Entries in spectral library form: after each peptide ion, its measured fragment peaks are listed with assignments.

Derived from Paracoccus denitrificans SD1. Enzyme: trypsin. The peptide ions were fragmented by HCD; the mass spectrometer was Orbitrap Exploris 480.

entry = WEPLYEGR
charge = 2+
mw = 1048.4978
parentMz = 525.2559
mass	rel_int	ion
78.9238	2
81.5984	5
86.0970	100	Imm-L/I
91.4892	3
97.3636	4
130.0652	24
132.0809	4
136.0757	3	Imm-Y
159.0915	21	Imm-W
170.0597	16
175.1189	8	y1
183.1492	20	internal PL-CO
187.0869	4
187.1438	5
199.1803	59
211.1437	11	internal PL
215.1387	6
216.1017	40
225.1024	11
227.1752	43
232.1404	13	y2
243.1124	5
253.0969	4
270.1243	2
271.1075	9
288.1337	17	a2
299.1017	14
316.1284	15	b2
361.1819	5	y3
367.6950	33	y6 2+
494.2389	18
609.2645	16
637.3307	16	y5
710.3126	47
717.3552	3	y6-NH3
734.3819	94	y6
823.3965	55
845.4102	5	y7-H2O
863.4197	6	y7
936.4814	8
Reliability: 0.99